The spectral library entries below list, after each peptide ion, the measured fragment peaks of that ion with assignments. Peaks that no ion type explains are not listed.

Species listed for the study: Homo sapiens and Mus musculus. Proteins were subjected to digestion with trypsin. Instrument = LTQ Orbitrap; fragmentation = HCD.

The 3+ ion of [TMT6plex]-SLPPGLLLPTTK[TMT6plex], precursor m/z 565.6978
  171.112 [7] int. GL
  199.107 [5] int. PT
  203.102 [8] int. TT
  230.170 [53] cleaved tag
  317.202 [10] b1
  338.215 [13] y4^2
  365.218 [8] int. LPPG
  376.275 [47] y1
  402.291 [4] a2
  430.286 [43] b2
  477.323 [32] y2
  478.301 [10] int. PPGLL
  527.338 [5] b3
  578.370 [34] y3
  657.412 [11] y4-H2O
  675.423 [100] y4
  681.412 [73] b5
  766.501 [20] a6
  788.509 [6] y5
  794.496 [81] b6
  907.580 [29] b7
Estimated confidence: 0.99